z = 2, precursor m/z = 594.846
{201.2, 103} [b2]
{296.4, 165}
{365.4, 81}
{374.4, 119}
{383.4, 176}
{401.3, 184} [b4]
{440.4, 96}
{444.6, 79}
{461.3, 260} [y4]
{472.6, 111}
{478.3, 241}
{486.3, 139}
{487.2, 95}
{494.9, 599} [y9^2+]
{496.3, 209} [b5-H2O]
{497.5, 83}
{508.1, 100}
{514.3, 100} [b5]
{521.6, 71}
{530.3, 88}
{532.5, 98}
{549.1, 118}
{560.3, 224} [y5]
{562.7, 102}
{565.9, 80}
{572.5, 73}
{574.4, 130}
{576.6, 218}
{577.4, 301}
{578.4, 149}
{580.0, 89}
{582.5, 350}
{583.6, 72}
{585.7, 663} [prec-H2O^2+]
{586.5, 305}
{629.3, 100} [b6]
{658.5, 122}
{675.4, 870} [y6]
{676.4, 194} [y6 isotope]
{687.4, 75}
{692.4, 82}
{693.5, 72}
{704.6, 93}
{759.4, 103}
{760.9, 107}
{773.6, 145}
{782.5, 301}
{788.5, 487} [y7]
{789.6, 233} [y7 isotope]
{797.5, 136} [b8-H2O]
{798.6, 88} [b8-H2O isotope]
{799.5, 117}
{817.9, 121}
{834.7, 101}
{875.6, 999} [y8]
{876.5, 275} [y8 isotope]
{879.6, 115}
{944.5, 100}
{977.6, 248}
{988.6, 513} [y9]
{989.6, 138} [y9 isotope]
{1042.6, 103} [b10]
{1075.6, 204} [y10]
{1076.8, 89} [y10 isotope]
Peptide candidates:
1. ISISIDVSNLK (prob. 0.99)
Modifications: none
Bond coverage: 8 of 10

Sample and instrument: Species listed for the study: Bathymodiolus thermophilus and Bathymodiolus azoricus. Sample details: material: gill tissue. Digestion of the proteins employed trypsin. Fragment m/z values are accurate only to about 0.5.